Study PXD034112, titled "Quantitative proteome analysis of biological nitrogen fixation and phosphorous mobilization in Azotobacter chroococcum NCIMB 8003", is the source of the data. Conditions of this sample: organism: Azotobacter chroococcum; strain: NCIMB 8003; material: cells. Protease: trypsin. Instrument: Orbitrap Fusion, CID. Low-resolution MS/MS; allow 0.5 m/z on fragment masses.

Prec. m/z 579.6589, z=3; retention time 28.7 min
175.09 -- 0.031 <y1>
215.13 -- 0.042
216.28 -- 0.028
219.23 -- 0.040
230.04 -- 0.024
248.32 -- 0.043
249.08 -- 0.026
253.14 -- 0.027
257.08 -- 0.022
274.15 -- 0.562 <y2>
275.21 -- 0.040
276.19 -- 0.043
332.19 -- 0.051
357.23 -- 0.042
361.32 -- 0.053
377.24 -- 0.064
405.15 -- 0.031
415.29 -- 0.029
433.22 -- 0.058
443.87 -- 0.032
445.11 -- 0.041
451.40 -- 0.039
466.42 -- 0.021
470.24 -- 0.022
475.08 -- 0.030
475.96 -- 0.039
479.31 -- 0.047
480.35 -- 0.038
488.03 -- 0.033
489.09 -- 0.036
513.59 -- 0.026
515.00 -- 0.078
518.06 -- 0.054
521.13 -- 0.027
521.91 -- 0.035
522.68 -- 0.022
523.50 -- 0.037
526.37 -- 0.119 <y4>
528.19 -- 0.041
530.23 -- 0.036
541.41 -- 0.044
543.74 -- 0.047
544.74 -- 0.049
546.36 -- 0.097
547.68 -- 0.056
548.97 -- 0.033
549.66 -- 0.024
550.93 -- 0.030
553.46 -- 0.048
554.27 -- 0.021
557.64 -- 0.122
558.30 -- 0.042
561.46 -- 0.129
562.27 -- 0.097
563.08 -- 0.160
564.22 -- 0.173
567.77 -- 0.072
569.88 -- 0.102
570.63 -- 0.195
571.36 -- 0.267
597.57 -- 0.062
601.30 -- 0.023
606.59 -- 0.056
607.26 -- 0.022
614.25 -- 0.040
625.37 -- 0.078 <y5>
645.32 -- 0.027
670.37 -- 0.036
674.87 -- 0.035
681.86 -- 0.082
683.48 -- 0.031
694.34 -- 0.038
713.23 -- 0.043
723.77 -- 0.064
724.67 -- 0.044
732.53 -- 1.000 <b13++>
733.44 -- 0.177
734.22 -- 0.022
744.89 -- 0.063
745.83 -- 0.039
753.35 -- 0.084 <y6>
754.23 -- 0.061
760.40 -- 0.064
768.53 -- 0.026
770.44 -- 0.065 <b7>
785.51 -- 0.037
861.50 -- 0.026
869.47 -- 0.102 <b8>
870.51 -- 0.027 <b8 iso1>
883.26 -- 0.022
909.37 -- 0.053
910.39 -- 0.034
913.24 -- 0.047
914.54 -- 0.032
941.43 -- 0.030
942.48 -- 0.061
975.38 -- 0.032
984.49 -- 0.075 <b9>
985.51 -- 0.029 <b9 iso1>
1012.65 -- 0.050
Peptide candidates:
* LRDSQLGVDKVHDVR, probability 99%
Modifications: none; Matched intensity: 32%; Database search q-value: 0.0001; Precursor neutral mass: 1735.955 Da; Residues the ladder does not order: L1-G7, H12-D13